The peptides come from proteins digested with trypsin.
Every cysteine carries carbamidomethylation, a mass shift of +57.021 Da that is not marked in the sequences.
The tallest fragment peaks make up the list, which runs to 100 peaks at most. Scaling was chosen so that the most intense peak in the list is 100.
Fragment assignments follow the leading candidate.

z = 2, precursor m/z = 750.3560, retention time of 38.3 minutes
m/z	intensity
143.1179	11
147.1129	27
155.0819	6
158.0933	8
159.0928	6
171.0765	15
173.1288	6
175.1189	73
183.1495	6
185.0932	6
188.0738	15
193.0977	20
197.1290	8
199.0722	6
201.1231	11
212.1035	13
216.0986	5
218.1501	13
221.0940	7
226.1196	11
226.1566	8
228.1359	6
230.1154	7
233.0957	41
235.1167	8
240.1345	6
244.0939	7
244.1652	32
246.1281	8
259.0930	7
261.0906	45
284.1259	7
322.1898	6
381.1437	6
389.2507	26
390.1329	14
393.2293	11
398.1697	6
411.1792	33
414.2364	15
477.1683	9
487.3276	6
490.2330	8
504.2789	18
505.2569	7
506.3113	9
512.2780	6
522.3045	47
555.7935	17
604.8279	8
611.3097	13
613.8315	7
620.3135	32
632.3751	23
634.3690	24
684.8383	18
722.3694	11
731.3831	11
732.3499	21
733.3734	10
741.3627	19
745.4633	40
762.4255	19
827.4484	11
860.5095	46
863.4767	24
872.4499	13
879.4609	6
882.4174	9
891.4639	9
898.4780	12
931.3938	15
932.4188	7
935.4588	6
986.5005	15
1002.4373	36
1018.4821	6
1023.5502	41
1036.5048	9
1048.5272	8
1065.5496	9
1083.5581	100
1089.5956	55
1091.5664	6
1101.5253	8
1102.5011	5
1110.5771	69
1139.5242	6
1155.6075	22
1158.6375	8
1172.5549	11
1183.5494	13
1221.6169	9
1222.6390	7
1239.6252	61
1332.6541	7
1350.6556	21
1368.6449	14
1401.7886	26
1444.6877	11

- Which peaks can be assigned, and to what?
  - y1+ +R, 175.1189
- y3+ +TL, 389.2507
- y4+ +D, 504.2789
- y5+ +K, 632.3751
- y6+ +L, 745.4633
- y8+ +YD, 1023.5502
- y8++, 512.2780
- y9+ +S, 1110.5771
- y9++, 555.7935
- y10+ +E, 1239.6252
- y10++, 620.3135
- y11++ +E, 684.8383
- b2+ +ME, 261.0906
- b3+ +E, 390.1329
- b4+ +S, 477.1683
- y1-NH3+, 158.0933
- y10-H2O+, 1221.6169
- y10-H2O++, 611.3097
- y11-H2O+, 1350.6556
- a2+, 233.0957

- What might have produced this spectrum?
  MEESYDLKDTLR (prob. 0.99)

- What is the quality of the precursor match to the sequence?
  Calculation gives m/z 750.3560, hence an error of +0.1 ppm.

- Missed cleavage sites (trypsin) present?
  1, on the C-terminal side of K8.